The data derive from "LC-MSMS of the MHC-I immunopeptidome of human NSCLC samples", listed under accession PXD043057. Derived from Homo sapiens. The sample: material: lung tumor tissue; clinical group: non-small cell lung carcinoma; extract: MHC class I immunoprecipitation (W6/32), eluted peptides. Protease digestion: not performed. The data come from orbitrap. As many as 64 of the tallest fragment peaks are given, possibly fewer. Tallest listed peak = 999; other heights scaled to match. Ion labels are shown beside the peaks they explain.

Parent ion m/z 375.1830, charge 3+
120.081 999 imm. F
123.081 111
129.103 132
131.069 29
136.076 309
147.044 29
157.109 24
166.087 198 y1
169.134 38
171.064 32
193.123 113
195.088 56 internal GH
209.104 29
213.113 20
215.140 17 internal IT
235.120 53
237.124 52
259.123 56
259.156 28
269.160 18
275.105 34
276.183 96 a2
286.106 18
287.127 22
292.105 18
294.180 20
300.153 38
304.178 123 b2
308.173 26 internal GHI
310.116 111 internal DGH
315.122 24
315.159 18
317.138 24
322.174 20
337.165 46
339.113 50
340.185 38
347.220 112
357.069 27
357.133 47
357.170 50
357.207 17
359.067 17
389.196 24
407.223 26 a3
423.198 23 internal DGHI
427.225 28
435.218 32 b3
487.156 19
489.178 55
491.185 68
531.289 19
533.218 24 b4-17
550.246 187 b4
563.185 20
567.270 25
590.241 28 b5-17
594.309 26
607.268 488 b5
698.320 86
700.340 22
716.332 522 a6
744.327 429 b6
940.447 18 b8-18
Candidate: RFMDGHITF
Estimated probability: 99%
Lower-ranked matches: n/a
Calculated mass: 1122.5280 Da
Error: -0.8 ppm
Explained intensity: 62%
Bonds covered: 6 of 8
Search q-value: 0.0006
Organism: Homo sapiens
Residues the ladder does not order: R1-F2, I7-T8